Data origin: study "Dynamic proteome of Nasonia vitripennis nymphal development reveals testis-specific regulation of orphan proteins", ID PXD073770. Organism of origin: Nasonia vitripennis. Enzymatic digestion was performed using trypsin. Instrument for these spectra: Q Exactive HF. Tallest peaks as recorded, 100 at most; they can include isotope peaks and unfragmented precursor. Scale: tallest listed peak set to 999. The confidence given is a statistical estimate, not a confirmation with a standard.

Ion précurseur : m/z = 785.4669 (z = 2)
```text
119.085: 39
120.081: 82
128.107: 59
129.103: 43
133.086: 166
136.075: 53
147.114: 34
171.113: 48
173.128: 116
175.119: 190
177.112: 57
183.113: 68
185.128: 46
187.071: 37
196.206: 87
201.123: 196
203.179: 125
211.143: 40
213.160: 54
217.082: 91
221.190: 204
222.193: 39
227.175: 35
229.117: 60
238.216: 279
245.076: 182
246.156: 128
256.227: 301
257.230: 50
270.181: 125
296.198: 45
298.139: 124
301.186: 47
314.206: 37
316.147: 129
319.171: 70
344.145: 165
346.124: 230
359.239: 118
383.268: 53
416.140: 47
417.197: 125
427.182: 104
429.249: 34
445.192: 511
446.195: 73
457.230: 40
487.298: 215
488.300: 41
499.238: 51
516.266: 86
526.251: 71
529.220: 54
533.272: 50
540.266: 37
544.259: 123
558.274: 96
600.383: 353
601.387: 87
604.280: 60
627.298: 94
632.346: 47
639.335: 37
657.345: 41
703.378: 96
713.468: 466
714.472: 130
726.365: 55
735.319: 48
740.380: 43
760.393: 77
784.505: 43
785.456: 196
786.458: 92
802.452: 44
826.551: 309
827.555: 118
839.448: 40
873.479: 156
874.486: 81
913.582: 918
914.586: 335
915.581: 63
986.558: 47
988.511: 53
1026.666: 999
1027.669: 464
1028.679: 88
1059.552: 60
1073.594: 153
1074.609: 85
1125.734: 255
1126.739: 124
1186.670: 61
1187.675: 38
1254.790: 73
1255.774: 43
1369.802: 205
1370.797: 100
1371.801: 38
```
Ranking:
1. VTDEVLSLLLQLAR [very strong, 99%]
Formula: C70H124N18O22
Matched intensity: 67%
Bonds covered: 12 of 13
Taxon: Nasonia vitripennis
Residues whose order the peaks leave open: V1-T2
Peak assignments: 173.128: a2; 175.119: y1; 183.113: b2-H2O; 185.128: LA internal; 201.123: b2; 213.160: VL internal; 217.082: TD internal; 227.175: LL internal; 229.117: EV internal; 245.076: DE internal; 246.156: y2; 296.198: LSL-H2O internal; 298.139: b3-H2O; 314.206: LSL internal; 316.147: b3; 344.145: DEV internal; 346.124: TDE internal; 359.239: y3; 417.197: a4; 427.182: b4-H2O; 445.192: b4; 446.195: b4 iso1; 457.230: DEVL internal; 487.298: y4; 488.300: y4 iso1; 516.266: a5; 526.251: b5-H2O; 544.259: b5; 600.383: y5; 601.387: y5 iso1; 639.335: b6-H2O; 657.345: b6; 713.468: y6; 714.472: y6 iso1; 726.365: b7-H2O; 826.551: y7; 827.555: y7 iso1; 839.448: b8-H2O; 913.582: y8; 914.586: y8 iso1; 1026.666: y9; 1027.669: y9 iso1; 1028.679: y9 iso2; 1125.734: y10; 1126.739: y10 iso1; 1369.802: y12; 1370.797: y12 iso1; 1371.801: y12 iso2